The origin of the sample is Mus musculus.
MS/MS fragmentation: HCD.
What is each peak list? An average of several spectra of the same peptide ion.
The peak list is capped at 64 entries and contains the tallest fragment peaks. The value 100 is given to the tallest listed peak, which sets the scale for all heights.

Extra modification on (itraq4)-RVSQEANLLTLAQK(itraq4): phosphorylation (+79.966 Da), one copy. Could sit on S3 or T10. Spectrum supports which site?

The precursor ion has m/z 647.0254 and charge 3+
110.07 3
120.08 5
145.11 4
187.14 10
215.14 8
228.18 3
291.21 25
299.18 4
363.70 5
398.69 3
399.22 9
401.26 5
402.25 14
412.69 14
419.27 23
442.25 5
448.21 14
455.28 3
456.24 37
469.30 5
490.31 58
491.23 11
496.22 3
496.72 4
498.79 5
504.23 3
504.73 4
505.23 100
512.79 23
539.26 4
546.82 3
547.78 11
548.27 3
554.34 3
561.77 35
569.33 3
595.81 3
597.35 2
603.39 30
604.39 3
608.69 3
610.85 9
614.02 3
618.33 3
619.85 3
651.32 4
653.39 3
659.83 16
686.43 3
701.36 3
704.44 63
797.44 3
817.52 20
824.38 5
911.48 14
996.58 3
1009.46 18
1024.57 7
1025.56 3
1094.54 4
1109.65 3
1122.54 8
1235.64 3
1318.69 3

Compatible with b7++ at 505.23, b8++ at 561.77 and y5+ at 704.44: S3. Not compatible: T10. Modified at S3: (itraq4)-RVS(ph)QEANLLTLAQK(itraq4).

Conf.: 0.99
Fragment ions: y1+ (291.21), y2+ (419.27), y3+ (490.31), y4+ (603.39), y5+ (704.44), y6+ (817.52), b5+ (824.38), b5++ (412.69), b6++ (448.21), b7+ (1009.46), b7++ (505.23), b8+ (1122.54), b8++ (561.77), y2-H2O+ (401.26), y2-NH3+ (402.25), y5-H2O+ (686.43), b3-H3PO4+ (469.30), b4-H3PO4+ (597.35), b4-H3PO4++ (299.18), b5-H3PO4++ (363.70), b6-H3PO4+ (797.44), b6-H3PO4++ (399.22), b7-H3PO4+ (911.48), b7-H3PO4++ (456.24), b7-H2O++ (496.22), b7-NH3++ (496.72), b8-H3PO4+ (1024.57), b8-H3PO4++ (512.79), b9-H3PO4++ (569.33), b10-H3PO4++ (619.85), b10-H2O++ (659.83), a8+ (1094.54), int(LT-CO) (187.14), int(LT) (215.14), cleaved tag (145.11), y4+ M+1 (604.39), b8-H3PO4+ M+1 (1025.56)